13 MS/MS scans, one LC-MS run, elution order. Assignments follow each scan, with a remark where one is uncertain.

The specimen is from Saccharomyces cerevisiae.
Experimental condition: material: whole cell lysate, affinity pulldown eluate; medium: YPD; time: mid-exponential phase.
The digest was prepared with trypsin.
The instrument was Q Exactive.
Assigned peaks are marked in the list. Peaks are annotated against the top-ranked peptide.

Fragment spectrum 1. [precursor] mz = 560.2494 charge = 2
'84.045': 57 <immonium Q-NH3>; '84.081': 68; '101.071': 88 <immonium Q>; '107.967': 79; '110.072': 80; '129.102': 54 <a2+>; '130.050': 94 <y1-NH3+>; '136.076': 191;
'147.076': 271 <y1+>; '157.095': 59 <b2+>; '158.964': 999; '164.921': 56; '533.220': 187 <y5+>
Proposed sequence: VGQTNSPSDSQ
Probability correct: 0.80
Also possible: something else (prob. 0.20)

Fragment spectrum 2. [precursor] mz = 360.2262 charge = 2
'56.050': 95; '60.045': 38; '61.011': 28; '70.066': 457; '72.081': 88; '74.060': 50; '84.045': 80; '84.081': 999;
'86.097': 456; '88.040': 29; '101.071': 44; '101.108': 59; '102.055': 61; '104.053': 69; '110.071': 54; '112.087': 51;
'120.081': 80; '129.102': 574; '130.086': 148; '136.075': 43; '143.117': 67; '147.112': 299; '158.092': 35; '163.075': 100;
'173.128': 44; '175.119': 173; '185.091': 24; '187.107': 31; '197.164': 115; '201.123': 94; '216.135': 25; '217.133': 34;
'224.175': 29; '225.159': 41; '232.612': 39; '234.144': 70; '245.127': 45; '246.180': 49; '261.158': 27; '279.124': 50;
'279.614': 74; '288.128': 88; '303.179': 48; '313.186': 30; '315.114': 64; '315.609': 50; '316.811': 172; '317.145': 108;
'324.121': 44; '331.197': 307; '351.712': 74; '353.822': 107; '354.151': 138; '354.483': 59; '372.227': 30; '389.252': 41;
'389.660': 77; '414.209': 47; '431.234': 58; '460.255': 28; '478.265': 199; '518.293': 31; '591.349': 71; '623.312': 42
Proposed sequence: no confident match

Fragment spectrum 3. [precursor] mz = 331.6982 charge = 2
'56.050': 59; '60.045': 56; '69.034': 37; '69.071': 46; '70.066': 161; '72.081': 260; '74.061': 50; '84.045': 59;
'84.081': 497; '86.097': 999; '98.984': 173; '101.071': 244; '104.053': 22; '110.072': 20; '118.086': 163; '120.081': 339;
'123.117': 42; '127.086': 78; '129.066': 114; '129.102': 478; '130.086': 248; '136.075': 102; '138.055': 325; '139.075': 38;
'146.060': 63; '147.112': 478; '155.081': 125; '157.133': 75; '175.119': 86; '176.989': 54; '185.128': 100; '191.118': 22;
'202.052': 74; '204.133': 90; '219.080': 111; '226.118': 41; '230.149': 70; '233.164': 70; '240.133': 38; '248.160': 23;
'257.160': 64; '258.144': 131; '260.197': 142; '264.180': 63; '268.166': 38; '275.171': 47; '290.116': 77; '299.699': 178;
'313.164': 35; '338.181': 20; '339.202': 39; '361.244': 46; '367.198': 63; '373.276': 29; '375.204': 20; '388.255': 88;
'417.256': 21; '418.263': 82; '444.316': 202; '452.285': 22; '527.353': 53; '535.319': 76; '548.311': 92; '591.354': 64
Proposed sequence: not identified

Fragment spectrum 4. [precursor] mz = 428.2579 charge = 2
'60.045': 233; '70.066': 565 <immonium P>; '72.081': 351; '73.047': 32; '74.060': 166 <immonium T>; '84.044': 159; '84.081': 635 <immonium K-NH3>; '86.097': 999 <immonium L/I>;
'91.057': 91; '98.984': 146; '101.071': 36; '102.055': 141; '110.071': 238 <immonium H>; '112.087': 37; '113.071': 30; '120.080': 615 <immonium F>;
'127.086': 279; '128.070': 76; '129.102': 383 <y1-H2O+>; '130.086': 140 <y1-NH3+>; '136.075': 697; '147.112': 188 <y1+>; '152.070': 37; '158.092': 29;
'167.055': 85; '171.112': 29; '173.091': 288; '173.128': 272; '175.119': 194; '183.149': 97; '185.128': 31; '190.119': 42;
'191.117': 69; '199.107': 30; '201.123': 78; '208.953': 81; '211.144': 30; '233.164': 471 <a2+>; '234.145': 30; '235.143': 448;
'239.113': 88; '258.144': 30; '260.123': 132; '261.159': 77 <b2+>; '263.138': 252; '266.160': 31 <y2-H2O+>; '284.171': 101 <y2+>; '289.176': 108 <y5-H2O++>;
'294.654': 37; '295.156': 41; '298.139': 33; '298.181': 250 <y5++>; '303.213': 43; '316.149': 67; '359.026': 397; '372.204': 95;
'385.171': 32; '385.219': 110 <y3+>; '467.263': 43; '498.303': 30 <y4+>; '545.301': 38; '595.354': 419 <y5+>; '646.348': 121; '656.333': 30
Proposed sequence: FLPITHK
Probability correct: 0.75
Also possible: something else (prob. 0.25)

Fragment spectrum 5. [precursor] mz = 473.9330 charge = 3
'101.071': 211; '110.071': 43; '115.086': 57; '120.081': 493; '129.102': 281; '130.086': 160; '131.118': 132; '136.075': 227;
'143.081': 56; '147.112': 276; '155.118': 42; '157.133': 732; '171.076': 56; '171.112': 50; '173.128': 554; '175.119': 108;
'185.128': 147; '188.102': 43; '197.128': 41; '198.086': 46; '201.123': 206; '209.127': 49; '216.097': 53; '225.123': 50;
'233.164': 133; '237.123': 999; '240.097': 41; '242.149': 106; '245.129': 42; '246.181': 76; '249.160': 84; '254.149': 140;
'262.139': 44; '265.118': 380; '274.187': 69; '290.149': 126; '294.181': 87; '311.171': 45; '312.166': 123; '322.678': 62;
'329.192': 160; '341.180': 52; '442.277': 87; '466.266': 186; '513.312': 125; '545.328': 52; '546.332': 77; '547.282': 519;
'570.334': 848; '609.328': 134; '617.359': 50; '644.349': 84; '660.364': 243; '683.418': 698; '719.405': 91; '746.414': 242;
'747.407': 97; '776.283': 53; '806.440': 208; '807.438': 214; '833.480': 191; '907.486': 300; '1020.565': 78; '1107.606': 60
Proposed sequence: not identified

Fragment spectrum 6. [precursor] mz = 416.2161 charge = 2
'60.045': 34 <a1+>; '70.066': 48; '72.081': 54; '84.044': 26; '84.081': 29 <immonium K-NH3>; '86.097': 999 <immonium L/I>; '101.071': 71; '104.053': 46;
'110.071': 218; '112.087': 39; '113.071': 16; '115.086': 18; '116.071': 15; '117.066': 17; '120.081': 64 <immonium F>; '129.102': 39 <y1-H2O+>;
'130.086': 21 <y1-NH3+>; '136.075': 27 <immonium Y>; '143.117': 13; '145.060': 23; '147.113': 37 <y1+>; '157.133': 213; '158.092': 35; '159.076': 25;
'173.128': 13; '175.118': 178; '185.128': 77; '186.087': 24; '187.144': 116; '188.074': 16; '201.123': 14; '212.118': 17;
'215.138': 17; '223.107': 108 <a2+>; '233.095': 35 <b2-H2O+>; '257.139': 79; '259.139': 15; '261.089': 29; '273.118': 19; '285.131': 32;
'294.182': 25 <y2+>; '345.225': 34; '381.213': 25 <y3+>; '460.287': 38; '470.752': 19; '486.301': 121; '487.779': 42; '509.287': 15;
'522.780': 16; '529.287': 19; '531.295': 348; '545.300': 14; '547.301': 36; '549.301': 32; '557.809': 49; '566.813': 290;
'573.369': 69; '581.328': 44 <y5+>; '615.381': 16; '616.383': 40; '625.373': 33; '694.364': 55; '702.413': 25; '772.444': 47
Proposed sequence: SYSISFK
Probability correct: 0.45
Also possible: something else (prob. 0.55)

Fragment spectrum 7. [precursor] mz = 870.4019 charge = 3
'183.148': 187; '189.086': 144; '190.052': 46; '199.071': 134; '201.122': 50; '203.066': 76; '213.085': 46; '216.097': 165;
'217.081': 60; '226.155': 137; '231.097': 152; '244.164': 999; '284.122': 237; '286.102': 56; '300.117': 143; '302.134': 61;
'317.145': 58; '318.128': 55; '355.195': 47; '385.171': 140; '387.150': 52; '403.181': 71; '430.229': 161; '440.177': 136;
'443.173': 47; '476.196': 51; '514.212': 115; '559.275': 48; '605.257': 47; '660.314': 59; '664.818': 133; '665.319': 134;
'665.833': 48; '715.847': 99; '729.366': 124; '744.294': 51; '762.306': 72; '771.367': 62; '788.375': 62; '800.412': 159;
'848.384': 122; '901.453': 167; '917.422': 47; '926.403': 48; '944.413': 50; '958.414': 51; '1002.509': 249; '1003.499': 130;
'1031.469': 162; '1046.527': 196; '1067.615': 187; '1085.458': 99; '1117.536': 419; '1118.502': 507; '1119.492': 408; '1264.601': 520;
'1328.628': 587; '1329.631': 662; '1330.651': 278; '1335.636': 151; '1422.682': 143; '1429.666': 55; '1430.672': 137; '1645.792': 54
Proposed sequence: unidentified

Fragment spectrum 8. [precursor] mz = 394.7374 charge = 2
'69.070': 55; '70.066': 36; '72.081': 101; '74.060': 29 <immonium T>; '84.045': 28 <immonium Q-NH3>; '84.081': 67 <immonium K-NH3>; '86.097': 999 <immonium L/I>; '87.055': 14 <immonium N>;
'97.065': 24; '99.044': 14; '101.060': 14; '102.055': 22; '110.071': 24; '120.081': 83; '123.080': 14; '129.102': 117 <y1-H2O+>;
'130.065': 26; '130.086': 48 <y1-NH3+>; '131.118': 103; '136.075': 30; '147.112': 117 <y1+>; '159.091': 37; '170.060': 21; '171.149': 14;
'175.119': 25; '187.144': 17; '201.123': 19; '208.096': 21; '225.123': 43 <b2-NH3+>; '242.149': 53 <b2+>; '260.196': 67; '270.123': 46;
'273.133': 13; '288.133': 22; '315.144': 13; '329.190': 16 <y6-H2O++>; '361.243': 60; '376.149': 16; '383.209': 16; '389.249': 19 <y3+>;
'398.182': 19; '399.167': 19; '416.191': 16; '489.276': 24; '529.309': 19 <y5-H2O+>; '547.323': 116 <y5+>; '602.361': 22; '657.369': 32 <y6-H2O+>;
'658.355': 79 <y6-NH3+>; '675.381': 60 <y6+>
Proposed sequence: LQTGKNK
Probability correct: 0.50
Also possible: something else (prob. 0.50)

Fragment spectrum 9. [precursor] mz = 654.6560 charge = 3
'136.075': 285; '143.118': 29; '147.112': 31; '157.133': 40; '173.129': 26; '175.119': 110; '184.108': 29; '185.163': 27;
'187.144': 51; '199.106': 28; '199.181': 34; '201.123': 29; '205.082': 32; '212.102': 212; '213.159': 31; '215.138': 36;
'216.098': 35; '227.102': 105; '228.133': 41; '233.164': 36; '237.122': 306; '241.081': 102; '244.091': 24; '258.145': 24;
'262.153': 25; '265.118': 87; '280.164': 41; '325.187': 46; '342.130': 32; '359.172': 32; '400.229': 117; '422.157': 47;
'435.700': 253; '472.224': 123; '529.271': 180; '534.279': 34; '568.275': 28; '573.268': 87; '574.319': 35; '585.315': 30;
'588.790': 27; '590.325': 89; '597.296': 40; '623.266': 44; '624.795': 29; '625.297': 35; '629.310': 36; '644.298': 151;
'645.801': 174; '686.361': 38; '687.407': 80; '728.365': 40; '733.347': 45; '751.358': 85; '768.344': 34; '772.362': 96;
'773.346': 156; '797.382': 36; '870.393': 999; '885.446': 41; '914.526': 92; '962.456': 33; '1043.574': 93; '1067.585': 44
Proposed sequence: no reliable match

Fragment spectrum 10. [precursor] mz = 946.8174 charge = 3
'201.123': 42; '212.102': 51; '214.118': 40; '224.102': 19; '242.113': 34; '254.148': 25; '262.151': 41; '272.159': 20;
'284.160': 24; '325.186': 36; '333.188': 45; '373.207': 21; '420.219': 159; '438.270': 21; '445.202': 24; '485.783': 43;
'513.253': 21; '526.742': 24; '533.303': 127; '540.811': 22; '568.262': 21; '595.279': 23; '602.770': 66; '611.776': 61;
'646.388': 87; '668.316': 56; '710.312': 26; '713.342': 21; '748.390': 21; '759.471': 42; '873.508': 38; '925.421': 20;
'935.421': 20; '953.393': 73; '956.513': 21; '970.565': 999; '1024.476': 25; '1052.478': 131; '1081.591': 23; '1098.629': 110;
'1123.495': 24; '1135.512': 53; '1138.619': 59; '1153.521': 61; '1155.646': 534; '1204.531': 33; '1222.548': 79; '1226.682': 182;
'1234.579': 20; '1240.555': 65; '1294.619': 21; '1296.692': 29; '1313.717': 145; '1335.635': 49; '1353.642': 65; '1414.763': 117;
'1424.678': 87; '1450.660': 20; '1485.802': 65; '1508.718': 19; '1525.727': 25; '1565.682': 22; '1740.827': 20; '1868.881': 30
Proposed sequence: not identified

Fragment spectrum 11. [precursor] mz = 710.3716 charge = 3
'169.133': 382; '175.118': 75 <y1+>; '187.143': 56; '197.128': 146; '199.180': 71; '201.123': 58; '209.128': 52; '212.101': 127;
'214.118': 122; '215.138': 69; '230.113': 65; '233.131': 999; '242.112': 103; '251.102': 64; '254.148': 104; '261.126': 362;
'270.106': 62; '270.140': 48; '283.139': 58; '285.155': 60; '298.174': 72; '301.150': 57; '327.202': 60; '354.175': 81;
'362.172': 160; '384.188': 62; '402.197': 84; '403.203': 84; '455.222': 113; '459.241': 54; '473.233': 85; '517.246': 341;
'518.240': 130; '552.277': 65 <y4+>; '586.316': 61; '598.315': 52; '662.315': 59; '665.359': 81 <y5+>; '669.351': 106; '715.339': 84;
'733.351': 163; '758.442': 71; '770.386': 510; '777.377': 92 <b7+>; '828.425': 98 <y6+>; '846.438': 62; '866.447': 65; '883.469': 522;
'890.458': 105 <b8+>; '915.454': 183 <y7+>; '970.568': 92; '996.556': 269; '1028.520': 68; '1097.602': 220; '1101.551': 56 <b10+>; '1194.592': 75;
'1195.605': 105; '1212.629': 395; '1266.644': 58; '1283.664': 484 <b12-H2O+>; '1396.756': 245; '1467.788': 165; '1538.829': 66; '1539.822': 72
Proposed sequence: KTSPTFDIPNISYIEFTR
Probability correct: 0.90
Also possible: none
Chemical formula: C98H149N23O30; Monoisotopic mass: 2128.0841 Da; Precursor error: +4.2 ppm

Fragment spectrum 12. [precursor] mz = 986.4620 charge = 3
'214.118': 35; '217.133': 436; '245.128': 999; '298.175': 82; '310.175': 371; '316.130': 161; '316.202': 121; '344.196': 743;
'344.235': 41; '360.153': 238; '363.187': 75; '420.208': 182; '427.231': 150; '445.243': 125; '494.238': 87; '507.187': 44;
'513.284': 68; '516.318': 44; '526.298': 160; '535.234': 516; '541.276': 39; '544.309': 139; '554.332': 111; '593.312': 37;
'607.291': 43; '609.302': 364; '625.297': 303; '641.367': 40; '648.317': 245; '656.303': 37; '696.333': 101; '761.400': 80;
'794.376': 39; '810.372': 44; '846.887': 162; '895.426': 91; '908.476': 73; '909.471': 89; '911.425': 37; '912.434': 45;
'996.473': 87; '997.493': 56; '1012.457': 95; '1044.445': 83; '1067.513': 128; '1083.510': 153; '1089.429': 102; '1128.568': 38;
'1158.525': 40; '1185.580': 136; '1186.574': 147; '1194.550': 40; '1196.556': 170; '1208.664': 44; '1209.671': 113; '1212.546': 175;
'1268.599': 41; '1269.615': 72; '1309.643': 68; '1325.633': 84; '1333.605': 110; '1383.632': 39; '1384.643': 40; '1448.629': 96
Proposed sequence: none found

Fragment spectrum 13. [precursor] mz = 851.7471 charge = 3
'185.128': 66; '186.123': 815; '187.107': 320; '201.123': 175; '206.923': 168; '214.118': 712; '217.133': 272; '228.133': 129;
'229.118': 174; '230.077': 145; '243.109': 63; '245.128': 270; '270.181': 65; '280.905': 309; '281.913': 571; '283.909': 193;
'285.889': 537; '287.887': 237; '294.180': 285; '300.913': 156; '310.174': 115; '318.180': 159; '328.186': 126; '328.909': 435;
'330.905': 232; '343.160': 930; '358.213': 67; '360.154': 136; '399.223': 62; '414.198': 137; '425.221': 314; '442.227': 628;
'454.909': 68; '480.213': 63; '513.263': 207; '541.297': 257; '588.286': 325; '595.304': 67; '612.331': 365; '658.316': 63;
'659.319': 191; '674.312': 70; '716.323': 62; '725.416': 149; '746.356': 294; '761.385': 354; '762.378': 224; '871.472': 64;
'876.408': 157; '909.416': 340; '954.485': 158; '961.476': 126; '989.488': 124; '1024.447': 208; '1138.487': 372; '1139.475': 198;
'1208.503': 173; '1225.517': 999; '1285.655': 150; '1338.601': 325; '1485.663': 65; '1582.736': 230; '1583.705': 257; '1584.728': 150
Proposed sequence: unassigned